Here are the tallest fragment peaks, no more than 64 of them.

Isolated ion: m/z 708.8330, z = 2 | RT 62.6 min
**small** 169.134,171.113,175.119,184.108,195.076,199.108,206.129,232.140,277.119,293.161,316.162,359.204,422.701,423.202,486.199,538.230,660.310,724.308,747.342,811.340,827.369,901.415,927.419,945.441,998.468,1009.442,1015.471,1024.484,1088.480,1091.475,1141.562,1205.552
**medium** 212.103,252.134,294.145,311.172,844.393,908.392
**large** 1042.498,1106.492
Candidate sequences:
- NPVPTPSWDTM[+15.9949]R 99%
Modifications: oxidation on M11
Formula: C61H93N17O20S
Calculated mass: 1415.6503 Da
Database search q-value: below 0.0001
Observed mass: 1415.651 Da
Order not shown by the fragments: N1-P2, T10-M11
Peak assignments: 171.113 (internal PT-CO), 175.119 (y1), 184.108 (a2), 195.076 (b2-NH3), 199.108 (internal PT), 212.103 (b2), 293.161 (b3-H2O), 294.145 (b3-NH3), 311.172 (b3), 359.204 (y3-CH4SO), 423.202 (y3), 486.199 (internal PSWD), 538.230 (y4), 660.310 (y5-CH4SO), 724.308 (y5), 747.342 (y6-CH4SO), 811.340 (y6), 844.393 (y7-CH4SO), 908.392 (y7), 945.441 (y8-CH4SO), 1009.442 (y8), 1042.498 (y9-CH4SO), 1088.480 (y9-H2O), 1106.492 (y9), 1141.562 (y10-CH4SO), 1205.552 (y10)

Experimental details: Sample details: organism: Cuerna striata; material: spermatostyles (pooled from several males); extract: SDS-PAGE gel slice, in-gel tryptic digest; fraction: gel slice 4. Cleavage enzyme: trypsin. The instrument in this experiment was Orbitrap Fusion Lumos.